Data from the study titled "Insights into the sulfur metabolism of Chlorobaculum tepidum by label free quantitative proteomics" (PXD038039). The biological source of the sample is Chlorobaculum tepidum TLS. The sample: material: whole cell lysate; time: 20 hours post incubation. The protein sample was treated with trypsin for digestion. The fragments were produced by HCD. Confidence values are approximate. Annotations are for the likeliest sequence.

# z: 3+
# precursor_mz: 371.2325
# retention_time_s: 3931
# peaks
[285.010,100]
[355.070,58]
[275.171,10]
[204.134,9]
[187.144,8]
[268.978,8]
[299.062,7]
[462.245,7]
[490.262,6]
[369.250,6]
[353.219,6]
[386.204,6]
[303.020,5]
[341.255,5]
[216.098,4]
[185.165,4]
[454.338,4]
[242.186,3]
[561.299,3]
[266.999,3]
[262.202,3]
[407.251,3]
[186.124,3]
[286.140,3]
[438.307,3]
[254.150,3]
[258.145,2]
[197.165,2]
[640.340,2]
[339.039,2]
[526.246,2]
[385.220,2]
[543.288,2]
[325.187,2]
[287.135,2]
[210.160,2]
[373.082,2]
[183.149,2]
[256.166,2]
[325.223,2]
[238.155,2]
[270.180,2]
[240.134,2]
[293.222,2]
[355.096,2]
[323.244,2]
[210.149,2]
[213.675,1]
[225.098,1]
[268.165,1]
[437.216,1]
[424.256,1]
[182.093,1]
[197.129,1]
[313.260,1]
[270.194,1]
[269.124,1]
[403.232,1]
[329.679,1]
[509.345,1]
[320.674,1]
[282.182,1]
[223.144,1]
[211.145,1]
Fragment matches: 204.134: y2, 275.171: y3, 403.232: y4, 490.262: y5, 561.299: y6, 329.679: y7++, 242.186: b2, 341.255: b3, 454.338: b4, 186.124: y2-H2O, 258.145: y3-NH3, 385.220: y4-H2O, 386.204: y4-NH3, 543.288: y6-H2O, 640.340: y7-H2O, 320.674: y7-H2O++, 323.244: b3-H2O, 313.260: a3
Plausible peptides:
- LKVLPASQAGK, confident, 99%
PTMs: none | Formula: C50H90N14O14 | Calculated mass: 1110.6761 Da | Mass error: -0.4 ppm | Backbone bonds with an ion: 8 of 10